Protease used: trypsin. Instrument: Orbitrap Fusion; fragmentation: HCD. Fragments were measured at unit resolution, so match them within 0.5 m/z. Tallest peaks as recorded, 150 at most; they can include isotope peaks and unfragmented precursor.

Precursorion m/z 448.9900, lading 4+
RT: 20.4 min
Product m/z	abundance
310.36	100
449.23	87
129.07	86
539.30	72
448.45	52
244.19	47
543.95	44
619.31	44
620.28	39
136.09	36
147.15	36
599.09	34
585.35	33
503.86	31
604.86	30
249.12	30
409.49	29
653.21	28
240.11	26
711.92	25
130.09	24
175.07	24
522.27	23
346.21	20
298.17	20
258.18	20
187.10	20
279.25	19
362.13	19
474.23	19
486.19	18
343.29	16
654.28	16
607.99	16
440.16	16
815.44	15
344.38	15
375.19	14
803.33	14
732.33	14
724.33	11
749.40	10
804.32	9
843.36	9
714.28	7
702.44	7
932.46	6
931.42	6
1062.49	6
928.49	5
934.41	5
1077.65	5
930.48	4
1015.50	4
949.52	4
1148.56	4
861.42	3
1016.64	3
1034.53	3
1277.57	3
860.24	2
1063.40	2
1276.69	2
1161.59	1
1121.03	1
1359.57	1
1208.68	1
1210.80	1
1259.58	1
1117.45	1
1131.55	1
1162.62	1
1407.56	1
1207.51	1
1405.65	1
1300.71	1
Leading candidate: LEKDVMAQRQTFAQK, near certain
PTMs: none
Chemical formula: C77H129N23O24S
Share of listed intensity explained: 32%
Cleavages seen: 10 of 14
Precursor neutral mass: 1791.931 Da
Ions assigned: 147.15 y1 | 346.21 y3 | 298.17 y5^2 | 440.16 y7^2 | 503.86 y8^2 | 1077.65 y9 | 539.30 y9^2 | 1208.68 y10 | 604.86 y10^2 | 711.92 y12^2 | 486.19 b4 | 585.35 b5 | 1300.71 b11 | 724.33 b12^2 | 129.07 y1-H2O | 258.18 y2-NH3 | 861.42 y7-NH3 | 343.29 a3